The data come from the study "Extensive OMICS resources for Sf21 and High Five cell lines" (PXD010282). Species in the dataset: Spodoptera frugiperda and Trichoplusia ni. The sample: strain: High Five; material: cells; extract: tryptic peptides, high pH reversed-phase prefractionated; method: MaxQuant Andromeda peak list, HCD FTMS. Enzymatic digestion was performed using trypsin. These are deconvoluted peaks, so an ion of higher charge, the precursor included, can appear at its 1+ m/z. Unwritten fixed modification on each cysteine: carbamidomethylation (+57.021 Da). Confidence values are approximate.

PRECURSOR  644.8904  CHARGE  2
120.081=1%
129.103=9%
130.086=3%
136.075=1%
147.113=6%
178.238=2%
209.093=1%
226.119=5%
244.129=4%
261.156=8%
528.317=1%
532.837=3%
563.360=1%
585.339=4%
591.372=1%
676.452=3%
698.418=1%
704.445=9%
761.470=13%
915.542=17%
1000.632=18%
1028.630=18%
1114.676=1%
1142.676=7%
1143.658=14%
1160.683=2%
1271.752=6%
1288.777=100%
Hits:
#1 [Gln->pyro-Glu]-QIPRLLGPGLNK, 99%
Monoisotopic mass: 1287.7663 Da
Share of listed intensity explained: 87%
Observed mass: 1287.766 Da
Ions assigned:
120.081=1% [?]
129.103=9% [y1-H2O]
130.086=3% [y1-NH3]
136.075=1% [?]
147.113=6% [y1]
178.238=2% [?]
209.093=1% [?]
226.119=5% [?]
244.129=4% [y2-NH3]
261.156=8% [y2]
528.317=1% [y5]
532.837=3% [y10++]
563.360=1% [?]
585.339=4% [y6]
591.372=1% [b5]
676.452=3% [a6]
698.418=1% [y7]
704.445=9% [b6]
761.470=13% [b7]
915.542=17% [b9]
1000.632=18% [a10]
1028.630=18% [b10]
1114.676=1% [a11]
1142.676=7% [b11]
1143.658=14% [?]
1160.683=2% [?]
1271.752=6% [?]
1288.777=100% [precursor]